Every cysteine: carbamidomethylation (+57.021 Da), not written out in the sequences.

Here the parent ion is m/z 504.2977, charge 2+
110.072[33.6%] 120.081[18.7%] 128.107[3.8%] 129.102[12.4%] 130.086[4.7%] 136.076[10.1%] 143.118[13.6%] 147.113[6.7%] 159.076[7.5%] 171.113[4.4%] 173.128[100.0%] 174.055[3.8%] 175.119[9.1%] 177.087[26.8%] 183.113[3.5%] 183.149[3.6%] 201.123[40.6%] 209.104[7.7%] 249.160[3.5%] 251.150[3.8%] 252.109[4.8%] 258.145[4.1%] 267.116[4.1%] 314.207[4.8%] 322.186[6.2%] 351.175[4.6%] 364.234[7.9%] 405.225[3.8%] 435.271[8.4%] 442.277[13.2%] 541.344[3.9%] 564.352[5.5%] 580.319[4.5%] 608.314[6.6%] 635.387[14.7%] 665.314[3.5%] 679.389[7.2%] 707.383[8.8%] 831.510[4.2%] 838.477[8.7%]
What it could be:
1. SLLLHAPVTG: 99%
Calculated mass: 1006.5811 Da
Matched intensity: 63%
Bonds covered: 5 of 9
Source protein: Zinc finger CCCH domain-containing protein 13 (LOC118273728, A0A9R0EP53)
Residues: 1016-1025
Taxon: Spodoptera frugiperda
Labelled peaks: y_2 at 177.087 | b_2 at 201.123 | b_3 at 314.207 | b_5 at 564.352 | b_6 at 635.387 | b_8 at 831.510 | y_2-H2O at 159.076 | y_3-H2O at 258.145 | b_2-H2O at 183.113 | a_2 at 173.128 | internal HA at 209.104 | internal LH at 251.150 | internal LHA at 322.186 | internal LLH at 364.234 | internal HAPV at 405.225 | internal LLHA at 435.271 | Imm-H at 110.072

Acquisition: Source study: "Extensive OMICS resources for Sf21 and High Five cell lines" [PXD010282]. Organisms in this study: Spodoptera frugiperda and Trichoplusia ni. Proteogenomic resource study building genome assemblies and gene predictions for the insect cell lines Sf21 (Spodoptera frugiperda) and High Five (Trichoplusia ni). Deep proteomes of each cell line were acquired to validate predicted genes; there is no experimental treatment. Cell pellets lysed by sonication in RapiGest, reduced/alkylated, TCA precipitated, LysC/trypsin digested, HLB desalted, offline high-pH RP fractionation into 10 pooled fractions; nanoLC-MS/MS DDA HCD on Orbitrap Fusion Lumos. Experimental condition: strain: Sf21; material: cells; extract: tryptic peptides, high pH reversed-phase prefractionated; method: MaxQuant Andromeda peak list, HCD FTMS. The peptides result from digestion with trypsin. Fragment peaks have been charge-reduced to 1+ wherever their charge could be determined.